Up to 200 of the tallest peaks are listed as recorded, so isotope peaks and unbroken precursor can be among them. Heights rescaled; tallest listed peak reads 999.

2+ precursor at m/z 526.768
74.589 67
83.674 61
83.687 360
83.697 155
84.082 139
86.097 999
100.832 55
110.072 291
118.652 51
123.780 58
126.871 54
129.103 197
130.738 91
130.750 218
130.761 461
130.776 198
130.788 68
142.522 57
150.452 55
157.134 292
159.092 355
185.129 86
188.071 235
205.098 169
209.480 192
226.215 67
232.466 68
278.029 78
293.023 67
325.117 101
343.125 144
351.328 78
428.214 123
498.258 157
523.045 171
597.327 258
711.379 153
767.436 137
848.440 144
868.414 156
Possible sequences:
- [-17.0265]-QSSGLVRHW	confident
Modifications: cyclisation to pyroglutamate on the N-terminus
Calculated monoisotopic mass: 1051.5199 Da
Intensity explained: 42%
Protein: Zinc finger protein with KRAB and SCAN domains 8 (ZKSCAN8, Q15776)
Observed mass: 1051.521 Da
Order taken from the database: Q1-S3
Fragment assignments: 86.097 L/I immonium | 159.092 W immonium | 110.072 H immonium | 597.327 y4 | 205.098 y1 | 498.258 y3 | 711.379 b7 | 343.125 b4 | 848.440 b8 | 767.436 y6 | 325.117 b4-H2O

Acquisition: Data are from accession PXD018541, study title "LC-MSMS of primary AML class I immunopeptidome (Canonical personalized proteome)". Sample species: Homo sapiens. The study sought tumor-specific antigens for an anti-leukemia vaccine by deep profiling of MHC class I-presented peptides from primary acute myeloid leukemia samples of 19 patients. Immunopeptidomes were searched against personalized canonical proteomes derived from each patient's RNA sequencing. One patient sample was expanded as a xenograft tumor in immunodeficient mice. Recorded for this sample: material: leukemic blasts; clinical group: acute myeloid leukemia; extract: MHC class I peptides. Keep in mind that nobody digested this sample with a protease before measuring it. Spectrometer: Q Exactive HF.